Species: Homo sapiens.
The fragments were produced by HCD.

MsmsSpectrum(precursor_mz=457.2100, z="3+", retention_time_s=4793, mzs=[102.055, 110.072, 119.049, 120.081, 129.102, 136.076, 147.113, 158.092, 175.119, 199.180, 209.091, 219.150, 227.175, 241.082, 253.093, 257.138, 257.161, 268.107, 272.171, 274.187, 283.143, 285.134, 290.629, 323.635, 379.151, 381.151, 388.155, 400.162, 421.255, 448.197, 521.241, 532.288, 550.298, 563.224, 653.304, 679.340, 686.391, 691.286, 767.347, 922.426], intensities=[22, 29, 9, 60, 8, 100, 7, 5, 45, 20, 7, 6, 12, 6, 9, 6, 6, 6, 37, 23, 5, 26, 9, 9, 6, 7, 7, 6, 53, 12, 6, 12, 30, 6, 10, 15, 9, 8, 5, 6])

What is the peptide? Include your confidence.
YFHN(deam)QEEFVR (0.90) / YFHNQ(deam)EEFVR (0.05)
The peaks do not settle the modification site.

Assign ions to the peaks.
175.119	y1
274.187	y2
421.255	y3
550.298	y4
679.340	y5
922.426	y7
448.197	b3
563.224	b4
691.286	b5
158.092	y1-NH3
257.161	y2-NH3
532.288	y4-H2O
521.241	y8-H2O^2+
283.143	a2
253.093	int(HN(deam))
257.138	int(FH-CO)
285.134	int(FH)
381.151	int(HN(deam)Q)
400.162	int(FHN(deam))
102.055	imm(E)
110.072	imm(H)
120.081	imm(F)
136.076	imm(Y)

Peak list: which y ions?
y1, y2, y3, y4, y5 and y7.

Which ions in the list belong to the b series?
b3, b4 and b5.

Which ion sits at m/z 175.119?
The ion observed at m/z 175.119 is y1. It represents the last residue (R), charge 1+.

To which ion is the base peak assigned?
What appears at m/z 136.076 is imm(Y), namely the immonium ion of tyrosine.